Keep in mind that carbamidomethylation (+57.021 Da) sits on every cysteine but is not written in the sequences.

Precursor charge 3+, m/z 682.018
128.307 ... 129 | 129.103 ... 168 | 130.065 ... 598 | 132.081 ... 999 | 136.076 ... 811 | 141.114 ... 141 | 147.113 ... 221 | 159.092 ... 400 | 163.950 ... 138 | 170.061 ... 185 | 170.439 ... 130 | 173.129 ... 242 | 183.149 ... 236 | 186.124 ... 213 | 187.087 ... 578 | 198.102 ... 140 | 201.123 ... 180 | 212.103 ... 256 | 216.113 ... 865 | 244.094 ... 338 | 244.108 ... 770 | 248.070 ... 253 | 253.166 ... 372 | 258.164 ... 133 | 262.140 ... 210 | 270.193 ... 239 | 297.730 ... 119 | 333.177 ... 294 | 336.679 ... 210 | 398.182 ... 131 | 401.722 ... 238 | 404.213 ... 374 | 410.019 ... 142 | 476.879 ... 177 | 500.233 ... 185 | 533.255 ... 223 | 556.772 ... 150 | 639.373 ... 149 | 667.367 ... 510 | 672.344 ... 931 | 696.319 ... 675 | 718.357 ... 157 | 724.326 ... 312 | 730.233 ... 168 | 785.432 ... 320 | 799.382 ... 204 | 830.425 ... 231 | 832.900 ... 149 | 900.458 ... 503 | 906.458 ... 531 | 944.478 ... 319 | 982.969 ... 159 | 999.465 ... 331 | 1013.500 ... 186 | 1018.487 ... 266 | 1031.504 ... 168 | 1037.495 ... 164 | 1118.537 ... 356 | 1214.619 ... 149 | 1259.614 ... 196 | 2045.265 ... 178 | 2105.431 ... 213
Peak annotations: 147.113 y1 | 672.344 y5 | 336.679 y5++ | 785.432 y6 | 900.458 y7 | 1214.619 y10 | 270.193 b2 | 667.367 b5 | 830.425 b6 | 944.478 b7 | 1031.504 b8 | 1259.614 b10 | 129.103 y1-H2O | 253.166 b2-NH3 | 1013.500 b8-H2O | 639.373 a5 | 398.182 int PNW | 136.076 immonium Y | 159.092 immonium W
Proposed peptides:
1. LRPNWYNSLDLPNWQK | 0.99
Formula: C95H138N26O25; Bond coverage: 9 of 15; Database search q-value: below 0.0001; Organism: Trichoplusia ni; Order taken from the database: L1-R2, P3-W5, P12-Q15

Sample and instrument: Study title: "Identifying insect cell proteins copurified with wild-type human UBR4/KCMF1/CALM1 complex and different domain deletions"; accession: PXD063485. Organism of origin: Trichoplusia ni. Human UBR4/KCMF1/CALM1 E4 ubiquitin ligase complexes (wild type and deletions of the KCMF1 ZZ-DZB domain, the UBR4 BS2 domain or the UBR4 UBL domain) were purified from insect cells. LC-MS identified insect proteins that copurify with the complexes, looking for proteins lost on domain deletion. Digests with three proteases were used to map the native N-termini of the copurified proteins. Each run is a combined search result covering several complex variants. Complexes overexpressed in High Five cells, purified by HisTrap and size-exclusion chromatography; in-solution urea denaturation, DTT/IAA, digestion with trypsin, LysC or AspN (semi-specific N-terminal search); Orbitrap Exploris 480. Recorded for this sample: strain: High Five cells; material: purified recombinant human UBR4/KCMF1/CALM1 complex with copurified insect proteins; extract: HisTrap affinity and size-exclusion purification. Peptides were generated by digestion with trypsin. The instrument was Orbitrap Exploris 480, and the fragmentation method was HCD.